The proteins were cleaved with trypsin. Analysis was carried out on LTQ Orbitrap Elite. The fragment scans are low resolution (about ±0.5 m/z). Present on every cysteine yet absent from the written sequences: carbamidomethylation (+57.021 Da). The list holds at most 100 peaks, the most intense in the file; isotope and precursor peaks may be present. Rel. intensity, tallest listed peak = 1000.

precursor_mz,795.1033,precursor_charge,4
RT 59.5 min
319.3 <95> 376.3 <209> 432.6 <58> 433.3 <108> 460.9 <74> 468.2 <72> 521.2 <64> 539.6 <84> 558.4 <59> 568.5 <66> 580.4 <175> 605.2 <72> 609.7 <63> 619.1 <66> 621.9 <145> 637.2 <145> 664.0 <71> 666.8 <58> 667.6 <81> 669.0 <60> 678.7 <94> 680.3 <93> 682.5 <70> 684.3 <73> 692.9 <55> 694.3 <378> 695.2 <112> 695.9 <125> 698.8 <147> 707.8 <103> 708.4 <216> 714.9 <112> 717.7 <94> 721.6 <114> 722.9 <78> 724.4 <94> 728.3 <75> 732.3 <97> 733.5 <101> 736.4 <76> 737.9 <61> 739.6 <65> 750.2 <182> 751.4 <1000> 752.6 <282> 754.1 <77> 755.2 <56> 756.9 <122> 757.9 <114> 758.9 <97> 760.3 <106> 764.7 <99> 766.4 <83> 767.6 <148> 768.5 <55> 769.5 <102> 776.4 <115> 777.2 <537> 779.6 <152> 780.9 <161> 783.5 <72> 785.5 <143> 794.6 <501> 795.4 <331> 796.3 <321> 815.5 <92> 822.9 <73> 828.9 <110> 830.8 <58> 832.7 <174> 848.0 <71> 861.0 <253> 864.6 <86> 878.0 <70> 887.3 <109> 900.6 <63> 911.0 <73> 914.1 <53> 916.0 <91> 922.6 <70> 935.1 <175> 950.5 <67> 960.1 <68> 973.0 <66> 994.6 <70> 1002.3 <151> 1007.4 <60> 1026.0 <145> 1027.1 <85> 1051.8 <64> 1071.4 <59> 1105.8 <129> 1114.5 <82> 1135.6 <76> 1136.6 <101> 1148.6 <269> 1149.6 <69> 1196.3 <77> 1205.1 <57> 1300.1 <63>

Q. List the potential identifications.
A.
  VCGRGGGGSFGYSYGGGSGGGFSASSLGGGFGGGSR (99%)

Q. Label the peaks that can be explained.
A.
376.3,y4+
433.3,y5+
580.4,y6+
637.2,y7+
694.3,y8+
751.4,y9+
864.6,y10+
887.3,y22++
621.9,b13++
832.7,b18++
861.0,b19++
684.3,b8-NH3+
1026.0,b23-H2O++
1148.6,b26-H2O++
319.3,y3+ or y7++
760.3,b16++ or a9+
695.2,y8+ isotope

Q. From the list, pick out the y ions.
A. y4, y5, y6, y7, y8, y9, y10 and y22.